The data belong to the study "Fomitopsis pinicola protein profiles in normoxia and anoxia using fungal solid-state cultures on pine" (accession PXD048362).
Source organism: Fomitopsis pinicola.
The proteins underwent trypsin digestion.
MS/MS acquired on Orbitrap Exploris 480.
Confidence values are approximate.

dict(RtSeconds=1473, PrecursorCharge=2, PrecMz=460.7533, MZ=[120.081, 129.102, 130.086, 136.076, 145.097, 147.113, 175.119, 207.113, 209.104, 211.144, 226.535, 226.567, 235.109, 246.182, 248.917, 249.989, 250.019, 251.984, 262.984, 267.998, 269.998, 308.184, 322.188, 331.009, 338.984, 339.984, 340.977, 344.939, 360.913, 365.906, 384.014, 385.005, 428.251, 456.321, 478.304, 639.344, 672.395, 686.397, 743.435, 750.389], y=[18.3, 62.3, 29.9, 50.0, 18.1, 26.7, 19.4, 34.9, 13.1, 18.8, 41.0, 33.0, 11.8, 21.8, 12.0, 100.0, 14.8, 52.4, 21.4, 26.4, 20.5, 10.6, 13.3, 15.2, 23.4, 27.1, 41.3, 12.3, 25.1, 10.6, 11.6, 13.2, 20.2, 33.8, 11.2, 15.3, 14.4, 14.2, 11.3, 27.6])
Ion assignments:
147.113: y1
478.304: y4
308.184: y5 2+
686.397: y6
235.109: b2
129.102: y1-H2O
130.086: y1-NH3
207.113: a2
322.188: int. AHL
120.081: Imm-F
136.076: Imm-Y
Best candidate: AYAHLFAK
Assignment confidence: very strong
Alternative assignments: none in contention
PTMs: none
Explained intensity: 28%
Bonds covered: 4 of 7
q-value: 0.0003
Source protein: Ketoreductase domain-containing protein (FOMPIDRAFT_67625, S8G615)
Measured neutral mass: 919.492 Da